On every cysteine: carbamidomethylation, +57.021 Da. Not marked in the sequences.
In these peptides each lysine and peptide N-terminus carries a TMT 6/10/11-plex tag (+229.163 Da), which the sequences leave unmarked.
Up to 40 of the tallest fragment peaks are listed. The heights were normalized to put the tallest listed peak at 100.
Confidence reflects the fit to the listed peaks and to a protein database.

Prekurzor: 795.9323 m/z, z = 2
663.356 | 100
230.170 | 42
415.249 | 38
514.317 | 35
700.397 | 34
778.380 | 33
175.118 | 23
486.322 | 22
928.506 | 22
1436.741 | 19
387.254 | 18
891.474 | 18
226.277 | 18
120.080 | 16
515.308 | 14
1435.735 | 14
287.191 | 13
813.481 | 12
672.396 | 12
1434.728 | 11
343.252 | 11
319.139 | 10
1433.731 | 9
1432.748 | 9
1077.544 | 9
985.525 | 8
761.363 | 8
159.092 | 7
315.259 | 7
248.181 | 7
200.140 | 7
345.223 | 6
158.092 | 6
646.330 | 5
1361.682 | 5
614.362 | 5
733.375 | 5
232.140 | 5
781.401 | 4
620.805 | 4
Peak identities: y1 175.118 | y2 232.140 | y3 345.223 | y6 663.356 | y7 778.380 | y8 891.474 | y9 1077.544 | b1 287.191 | b2 415.249 | b3 514.317 | b4 700.397 | b5 813.481 | b6 928.506 | b7 985.525 | y1-NH3 158.092 | y6-NH3 646.330 | y7-NH3 761.363 | a2 387.254 | a3 486.322 | int GFN 319.139 | imm F 120.080 | imm W 159.092 | tag ion 230.170
Match: GQVWIN(deam)GFNLGR
Certainty: very strong, 99%
Calculated mass: 1589.8517 Da; Precursor error: -1.0 ppm; Explained intensity: 75%; Precursor neutral mass: 1589.850 Da; Stretches of unproven order: F8-N9

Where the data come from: Organism: Homo sapiens. Conditions of this sample: strain: SaOS-2; material: osteosarcoma cells; tmt mix: MST4 overexpression and empty vector control, three replicates each. Proteolysis: trypsin. Note that the data were acquired on Orbitrap Fusion with HCD fragmentation.